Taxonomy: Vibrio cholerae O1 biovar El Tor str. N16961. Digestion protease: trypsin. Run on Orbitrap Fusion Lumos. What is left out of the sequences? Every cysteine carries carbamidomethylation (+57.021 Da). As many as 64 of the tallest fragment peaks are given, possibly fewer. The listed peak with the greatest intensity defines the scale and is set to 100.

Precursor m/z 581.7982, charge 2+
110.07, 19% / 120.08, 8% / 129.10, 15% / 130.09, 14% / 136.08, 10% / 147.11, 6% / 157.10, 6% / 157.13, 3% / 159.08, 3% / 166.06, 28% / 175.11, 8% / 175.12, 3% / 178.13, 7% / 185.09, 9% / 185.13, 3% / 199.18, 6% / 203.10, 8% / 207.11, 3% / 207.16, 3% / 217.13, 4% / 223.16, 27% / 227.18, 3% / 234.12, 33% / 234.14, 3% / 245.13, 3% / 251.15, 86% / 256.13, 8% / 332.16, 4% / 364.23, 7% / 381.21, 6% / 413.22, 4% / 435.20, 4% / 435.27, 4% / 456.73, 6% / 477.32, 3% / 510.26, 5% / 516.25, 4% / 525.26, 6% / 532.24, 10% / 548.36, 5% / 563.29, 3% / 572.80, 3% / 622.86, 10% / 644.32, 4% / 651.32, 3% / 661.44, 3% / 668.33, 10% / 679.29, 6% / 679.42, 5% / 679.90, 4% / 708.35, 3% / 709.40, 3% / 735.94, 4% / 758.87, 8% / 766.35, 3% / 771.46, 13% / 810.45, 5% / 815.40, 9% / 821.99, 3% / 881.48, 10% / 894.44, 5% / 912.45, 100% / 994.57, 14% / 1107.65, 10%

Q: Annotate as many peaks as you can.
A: y1 = 147.11; y2 = 234.14; y3 = 381.21; y4 = 510.26; y6 = 668.33; y7 = 815.40; y8 = 912.45; y8++ = 456.73; y9++ = 525.26; b2 = 251.15; y1-H2O = 129.10; y1-NH3 = 130.09; y8-H2O = 894.44; y9-H2O++ = 516.25; a2 = 223.16; prec-H2O++ = 572.80; internal-SA = 159.08; internal-PF-CO = 217.13; internal-PF = 245.13; internal-PFS = 332.16; internal-PFSAE = 532.24; imm(H) = 110.07; imm(F) = 120.08

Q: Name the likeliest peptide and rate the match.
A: LHPFSAEFSK [0.99]
Probably co-isolated: TTAILHLLATKPAHEK, charge 3, m/z 582.01; its peaks: b2 = 203.10; y3 = 413.22; y6 = 709.40; y7 = 810.45; y8 = 881.48; y9 = 994.57; y10 = 1107.65